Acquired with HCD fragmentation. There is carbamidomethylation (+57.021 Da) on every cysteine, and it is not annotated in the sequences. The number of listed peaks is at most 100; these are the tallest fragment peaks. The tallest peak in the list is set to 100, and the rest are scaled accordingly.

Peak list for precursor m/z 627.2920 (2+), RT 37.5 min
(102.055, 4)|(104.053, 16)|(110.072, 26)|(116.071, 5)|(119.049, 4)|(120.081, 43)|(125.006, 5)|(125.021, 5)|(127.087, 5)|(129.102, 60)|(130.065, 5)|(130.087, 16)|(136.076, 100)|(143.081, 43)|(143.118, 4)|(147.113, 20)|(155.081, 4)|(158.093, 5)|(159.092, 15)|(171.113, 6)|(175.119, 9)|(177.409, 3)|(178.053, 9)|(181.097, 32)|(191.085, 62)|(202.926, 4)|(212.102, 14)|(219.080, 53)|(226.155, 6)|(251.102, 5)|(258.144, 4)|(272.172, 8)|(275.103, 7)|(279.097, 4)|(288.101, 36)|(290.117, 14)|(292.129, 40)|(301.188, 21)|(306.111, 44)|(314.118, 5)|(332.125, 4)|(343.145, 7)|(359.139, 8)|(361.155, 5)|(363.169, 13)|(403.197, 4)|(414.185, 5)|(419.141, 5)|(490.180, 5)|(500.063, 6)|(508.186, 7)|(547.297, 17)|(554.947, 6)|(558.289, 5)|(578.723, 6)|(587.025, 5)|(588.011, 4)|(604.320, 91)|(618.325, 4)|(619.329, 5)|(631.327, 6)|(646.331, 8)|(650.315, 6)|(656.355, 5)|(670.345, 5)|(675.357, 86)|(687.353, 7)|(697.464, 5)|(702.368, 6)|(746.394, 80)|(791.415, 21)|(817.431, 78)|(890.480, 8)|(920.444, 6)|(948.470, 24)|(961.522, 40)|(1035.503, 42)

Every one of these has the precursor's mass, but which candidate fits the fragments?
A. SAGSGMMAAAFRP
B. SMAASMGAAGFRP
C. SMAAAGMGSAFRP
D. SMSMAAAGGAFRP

Candidate D.

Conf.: confident
Fragment assignments: y1 116.071; y2 272.172; y5 547.297; y6 604.320; y7 675.357; y8 746.394; y9 817.431; y10 948.470; y11 1035.503; b2 219.080; b3 306.111; b5 508.186; b3-H2O 288.101; b4-H2O 419.141; b5-H2O 490.180; a2 191.085; int. AA 143.081; int. SMA 290.117; int. SMAA 361.155; immonium M 104.053; immonium F 120.081